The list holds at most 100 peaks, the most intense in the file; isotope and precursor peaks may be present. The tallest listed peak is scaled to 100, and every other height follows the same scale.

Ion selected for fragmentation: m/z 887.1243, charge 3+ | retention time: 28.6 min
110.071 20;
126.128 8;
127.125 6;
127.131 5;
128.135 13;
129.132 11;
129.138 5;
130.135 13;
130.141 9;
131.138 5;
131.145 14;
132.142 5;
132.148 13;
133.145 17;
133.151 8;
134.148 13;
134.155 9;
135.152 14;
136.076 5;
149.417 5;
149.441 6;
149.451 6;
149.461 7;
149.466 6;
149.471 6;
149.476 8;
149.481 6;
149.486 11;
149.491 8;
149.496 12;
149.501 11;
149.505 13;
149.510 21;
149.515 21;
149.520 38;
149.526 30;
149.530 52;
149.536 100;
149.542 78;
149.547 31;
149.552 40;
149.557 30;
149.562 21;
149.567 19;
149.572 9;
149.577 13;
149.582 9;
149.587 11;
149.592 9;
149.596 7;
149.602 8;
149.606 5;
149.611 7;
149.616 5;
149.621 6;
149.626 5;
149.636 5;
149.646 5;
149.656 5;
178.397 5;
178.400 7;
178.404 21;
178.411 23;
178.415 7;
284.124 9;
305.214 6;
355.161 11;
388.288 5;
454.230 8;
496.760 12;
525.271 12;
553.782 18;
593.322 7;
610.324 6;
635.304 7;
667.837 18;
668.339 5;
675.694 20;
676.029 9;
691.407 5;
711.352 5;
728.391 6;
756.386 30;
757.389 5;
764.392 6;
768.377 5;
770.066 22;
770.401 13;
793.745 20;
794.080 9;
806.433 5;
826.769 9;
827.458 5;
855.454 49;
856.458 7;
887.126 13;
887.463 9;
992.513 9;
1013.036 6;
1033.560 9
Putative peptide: (tmtpro)-NSSYVHGGLDSNGK(tmtpro)PADAVY (firm)
Calculated monoisotopic mass: 2658.3535 Da; Cleavages seen: 11 of 19; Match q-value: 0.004; Protein match: Ras GTPase-activating protein-binding protein 1 (G3BP1, Q13283); Organism: Homo sapiens; Precursor neutral mass: 2658.351 Da; Peptide ends: one end was not made by the enzyme; Order not fixed by the main ion series: N1-S3, G13-K14, P15-Y20
Interpreted peaks: 635.304 is y6, 593.322 is b3, 756.386 is b4, 855.454 is b5, 992.513 is b6, 496.760 is b6++, 525.271 is b7++, 553.782 is b8++, 610.324 is b9++, 667.837 is b10++, 711.352 is b11++, 768.377 is b12++, 1013.036 is b14++, 728.391 is a4, 827.458 is a5, 887.126 is prec+++, 110.071 is imm(H), 136.076 is imm(Y), 305.214 is cleaved tag, 126.128 is reporter ion, 127.125 is reporter ion, 127.131 is reporter ion, 128.135 is reporter ion, 129.132 is reporter ion, 129.138 is reporter ion, 130.135 is reporter ion, 130.141 is reporter ion, 131.138 is reporter ion, 131.145 is reporter ion, 132.142 is reporter ion, 132.148 is reporter ion, 133.145 is reporter ion, 133.151 is reporter ion, 134.148 is reporter ion, 134.155 is reporter ion, 135.152 is reporter ion, 668.339 is b10++ 13C, 757.389 is b4 13C, 856.458 is b5 13C, 887.463 is prec+++ 13C

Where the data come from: Sample origin: Homo sapiens. Proteins were subjected to digestion with trypsin. Which instrument and fragmentation? Orbitrap Fusion Lumos and HCD.